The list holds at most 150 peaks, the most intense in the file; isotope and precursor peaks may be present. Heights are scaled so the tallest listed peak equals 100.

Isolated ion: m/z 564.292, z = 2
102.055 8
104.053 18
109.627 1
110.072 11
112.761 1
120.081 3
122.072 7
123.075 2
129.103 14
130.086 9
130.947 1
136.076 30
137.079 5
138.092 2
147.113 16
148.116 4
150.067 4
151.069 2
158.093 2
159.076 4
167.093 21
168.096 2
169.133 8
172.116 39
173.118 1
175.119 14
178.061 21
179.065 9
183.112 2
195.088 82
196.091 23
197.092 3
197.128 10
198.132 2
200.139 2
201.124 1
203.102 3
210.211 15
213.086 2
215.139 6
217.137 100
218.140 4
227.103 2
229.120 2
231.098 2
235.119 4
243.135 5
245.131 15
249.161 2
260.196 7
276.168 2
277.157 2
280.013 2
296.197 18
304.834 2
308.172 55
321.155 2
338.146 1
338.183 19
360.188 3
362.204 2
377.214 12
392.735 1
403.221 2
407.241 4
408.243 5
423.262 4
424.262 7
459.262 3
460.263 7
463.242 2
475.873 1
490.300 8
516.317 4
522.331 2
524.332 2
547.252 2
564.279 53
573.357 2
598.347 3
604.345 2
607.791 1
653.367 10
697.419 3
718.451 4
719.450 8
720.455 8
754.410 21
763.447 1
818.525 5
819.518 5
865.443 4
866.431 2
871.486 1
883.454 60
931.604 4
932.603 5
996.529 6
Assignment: MIETYITTR
Confidence: high
Close rivals: n/a
Calculated mass: 1126.5692 Da | Protein: Probable GTP-binding protein EngB (engB, P38424) | Species: Bacillus subtilis
Labelled peaks:
102.06: immonium E
104.05: immonium M
136.08: immonium Y
137.08: immonium Y isotope
158.09: y1-NH3
175.12: y1
217.14: a2
218.14: a2 isotope
245.13: b2
276.17: y2
360.19: y3-NH3
377.21: y3
490.30: y4
653.37: y5
754.41: y6
865.44: y7-H2O
866.43: y7-NH3
883.45: y7
996.53: y8

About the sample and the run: Sample: Bacillus subtilis subsp. subtilis str. 168. Sample details: strain: 168. Digestion enzyme: trypsin. What were the spectra measured on? Q Exactive.